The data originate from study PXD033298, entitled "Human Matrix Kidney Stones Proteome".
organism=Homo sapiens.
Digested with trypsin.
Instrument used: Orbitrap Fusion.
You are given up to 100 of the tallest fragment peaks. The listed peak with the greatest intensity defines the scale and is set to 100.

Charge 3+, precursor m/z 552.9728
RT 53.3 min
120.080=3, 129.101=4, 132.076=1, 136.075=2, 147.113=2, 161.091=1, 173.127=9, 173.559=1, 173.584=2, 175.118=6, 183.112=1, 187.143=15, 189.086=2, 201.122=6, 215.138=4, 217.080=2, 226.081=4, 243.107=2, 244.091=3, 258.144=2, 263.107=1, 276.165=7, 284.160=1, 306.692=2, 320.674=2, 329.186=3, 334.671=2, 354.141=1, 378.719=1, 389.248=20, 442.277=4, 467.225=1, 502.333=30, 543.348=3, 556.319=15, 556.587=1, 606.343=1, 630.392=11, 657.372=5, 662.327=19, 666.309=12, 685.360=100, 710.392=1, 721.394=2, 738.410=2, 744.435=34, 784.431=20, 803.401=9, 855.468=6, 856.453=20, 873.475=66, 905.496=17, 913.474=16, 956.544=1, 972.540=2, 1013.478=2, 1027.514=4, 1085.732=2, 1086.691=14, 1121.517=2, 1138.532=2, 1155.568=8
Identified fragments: y1+ +R at 175.118, y2+ +T at 276.165, y3+ +L at 389.248, y4+ +I at 502.333, y5+ +Q at 630.392, y6+ +N at 744.435, y7+ +E at 873.475, y8+ +V at 972.540, b4+ at 442.277, b5+ +N at 556.319, b6+ +E at 685.360, b7+ +V at 784.431, b8+ +E at 913.474, b9+ +N at 1027.514, b10+ +Q at 1155.568, y5-H2O++ at 306.692, y7-H2O+ at 855.468, y7-NH3+ at 856.453, b6-NH3++ at 334.671, b10-NH3+ at 1138.532, internal-TI-CO at 187.143, internal-TI at 215.138, internal-NE-H2O at 226.081, internal-NQ at 243.107, internal-NE at 244.091
Match: ARTINEVENQILTR - 0.99
Molecular formula: C69H121N23O24; Monoisotopic mass: 1655.8955 Da; Matched intensity: 74%; Cleavages seen: 10 of 13; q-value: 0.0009; Measured neutral mass: 1655.897 Da; Peptide ends: one end was not made by the enzyme; Order not fixed by the main ion series: A1-I4